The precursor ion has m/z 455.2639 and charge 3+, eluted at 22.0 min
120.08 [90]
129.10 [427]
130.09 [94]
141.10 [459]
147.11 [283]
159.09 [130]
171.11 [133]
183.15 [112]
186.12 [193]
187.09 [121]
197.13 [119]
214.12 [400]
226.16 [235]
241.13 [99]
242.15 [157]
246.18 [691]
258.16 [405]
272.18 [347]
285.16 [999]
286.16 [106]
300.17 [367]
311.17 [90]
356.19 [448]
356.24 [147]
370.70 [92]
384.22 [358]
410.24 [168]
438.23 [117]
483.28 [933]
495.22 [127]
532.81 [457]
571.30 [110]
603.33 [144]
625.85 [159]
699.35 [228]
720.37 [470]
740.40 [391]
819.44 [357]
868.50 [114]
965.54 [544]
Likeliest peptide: IWVPKHIEDVK
Probability: 99%
Chemical formula: C65H102N16O16
Precursor mass error: +2.9 ppm
Share of listed intensity explained: 58%
Protein match: succinate dehydrogenase (Celly_1407, F0RHX0)
Organism: Cellulophaga lytica
Precursor neutral mass: 1362.770 Da
Stretches of unproven order: I7-D9
Peaks accounted for:
129.10,y1-H2O+
130.09,y1-NH3+
147.11,y1+
159.09,W immonium
197.13,internal VP
226.16,internal PK
246.18,y2+
258.16,internal WV-CO
272.18,a2+
286.16,internal WV
300.17,b2+
370.70,y6++
483.28,y8++
495.22,internal HIED
532.81,y9++
603.33,y5+
625.85,y10++
720.37,internal PKHIED
740.40,y6+
868.50,y7+
965.54,y8+

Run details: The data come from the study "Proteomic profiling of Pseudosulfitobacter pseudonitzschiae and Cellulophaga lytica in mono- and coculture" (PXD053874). Organisms in this study: Cellulophaga lytica and Pseudosulfitobacter pseudonitzschiae. Sample conditions: material: cells from agar colonies; medium: RMAR agar (1.2% agar). Digestion enzyme: trypsin. For these measurements the instrument was Orbitrap Exploris 480 and fragmentation was done by HCD.